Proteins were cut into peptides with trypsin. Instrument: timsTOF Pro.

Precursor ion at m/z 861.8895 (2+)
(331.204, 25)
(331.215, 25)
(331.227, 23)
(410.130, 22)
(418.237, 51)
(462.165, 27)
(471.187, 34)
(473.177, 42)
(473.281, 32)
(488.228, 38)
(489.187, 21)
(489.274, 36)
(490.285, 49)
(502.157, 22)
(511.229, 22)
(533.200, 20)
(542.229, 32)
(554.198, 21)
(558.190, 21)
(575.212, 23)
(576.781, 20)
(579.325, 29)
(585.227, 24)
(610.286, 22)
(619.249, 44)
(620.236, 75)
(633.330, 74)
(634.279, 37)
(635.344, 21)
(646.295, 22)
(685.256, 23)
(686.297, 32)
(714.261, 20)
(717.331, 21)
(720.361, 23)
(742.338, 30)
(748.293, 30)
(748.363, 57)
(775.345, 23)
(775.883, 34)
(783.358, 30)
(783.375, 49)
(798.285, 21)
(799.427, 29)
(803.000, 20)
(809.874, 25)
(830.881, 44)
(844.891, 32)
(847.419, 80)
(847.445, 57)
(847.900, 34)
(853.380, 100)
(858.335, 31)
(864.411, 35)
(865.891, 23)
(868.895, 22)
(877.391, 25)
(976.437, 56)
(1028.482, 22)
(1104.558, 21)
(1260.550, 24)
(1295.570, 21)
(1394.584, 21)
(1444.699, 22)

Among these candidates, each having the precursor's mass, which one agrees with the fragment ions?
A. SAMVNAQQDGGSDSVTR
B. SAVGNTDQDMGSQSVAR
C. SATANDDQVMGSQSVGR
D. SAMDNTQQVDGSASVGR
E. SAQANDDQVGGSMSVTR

Choose D, SAMDNTQQVDGSASVGR. In terms of matched b and y ions, the counts are 2 for A, 0 for B, 3 for C, 9 for D and 0 for E.

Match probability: 99%
Explained peaks:
331.204	y(3)
418.237	y(4)
462.165	MDNT internal
489.274	y(5)
502.157	b(5)-NH3
620.236	b(6)
633.330	y(7)
717.331	y(14)++
748.293	b(7)
748.363	y(8)
809.874	y(16)-NH3++
847.419	y(9)
853.380	p-NH3++
858.335	b(8)-H2O